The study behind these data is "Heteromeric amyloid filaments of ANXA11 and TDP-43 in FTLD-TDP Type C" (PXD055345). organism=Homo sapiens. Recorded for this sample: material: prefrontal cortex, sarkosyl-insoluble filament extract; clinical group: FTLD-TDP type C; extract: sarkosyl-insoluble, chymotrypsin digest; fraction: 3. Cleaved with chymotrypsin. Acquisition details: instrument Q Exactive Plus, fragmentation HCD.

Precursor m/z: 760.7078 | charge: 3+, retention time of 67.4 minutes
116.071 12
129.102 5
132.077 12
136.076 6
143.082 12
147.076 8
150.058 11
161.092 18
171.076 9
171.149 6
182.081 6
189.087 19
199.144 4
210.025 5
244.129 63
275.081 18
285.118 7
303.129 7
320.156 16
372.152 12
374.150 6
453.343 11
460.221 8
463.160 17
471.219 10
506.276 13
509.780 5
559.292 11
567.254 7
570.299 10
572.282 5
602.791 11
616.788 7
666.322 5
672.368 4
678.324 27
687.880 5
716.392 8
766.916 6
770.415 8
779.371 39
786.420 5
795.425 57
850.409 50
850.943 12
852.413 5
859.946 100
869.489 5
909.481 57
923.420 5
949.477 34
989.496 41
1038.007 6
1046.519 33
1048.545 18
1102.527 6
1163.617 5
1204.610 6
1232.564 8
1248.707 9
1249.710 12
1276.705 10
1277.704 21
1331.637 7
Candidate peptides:
* STNC[+57.0215]VEGTARGVVVATGDRTVM | 99%
Modified residues: carbamidomethylation on C4; Elemental formula: C91H158N30O34S2; Error: +0.8 ppm; Source protein: Sodium/potassium-transporting ATPase subunit alpha-3 (ATP1A3, P13637); Residues: 236-257; Measured neutral mass: 2279.102 Da; Order not shown by the fragments: S1-T2, A9-G11, G17-D18, R19-V21
Peak annotations:
116.071 12 unknown
129.102 5 unknown
132.077 12 unknown
136.076 6 unknown
143.082 12 unknown
147.076 8 unknown
150.058 11 y_1
161.092 18 a_2
171.076 9 b_2-H2O
171.149 6 VV-CO internal
182.081 6 unknown
189.087 19 b_2
199.144 4 VV internal
210.025 5 unknown
244.129 63 unknown
275.081 18 NC[+57.0215] internal
285.118 7 b_3-H2O
303.129 7 b_3
320.156 16 unknown
372.152 12 unknown
374.150 6 NC[+57.0215]V internal
453.343 11 unknown
460.221 8 unknown
463.160 17 b_4
471.219 10 unknown
506.276 13 y_4
509.780 5 unknown
559.292 11 unknown
567.254 7 b_11++
570.299 10 unknown
572.282 5 unknown
602.791 11 unknown
616.788 7 b_12++
666.322 5 b_13++
672.368 4 unknown
678.324 27 y_6
687.880 5 unknown
716.392 8 y_14++
766.916 6 y_15++
770.415 8 unknown
779.371 39 y_7
786.420 5 y_16-H2O++
795.425 57 y_16++
850.409 50 y_8
850.943 12 y_17-H2O++
852.413 5 unknown
859.946 100 y_17++
869.489 5 unknown
909.481 57 y_18++
923.420 5 unknown
949.477 34 y_9
989.496 41 y_19++
1038.007 6 y_20-NH3++
1046.519 33 y_20++
1048.545 18 y_10
1102.527 6 unknown
1163.617 5 unknown
1204.610 6 unknown
1232.564 8 b_12
1248.707 9 unknown
1249.710 12 unknown
1276.705 10 unknown
1277.704 21 unknown
1331.637 7 b_13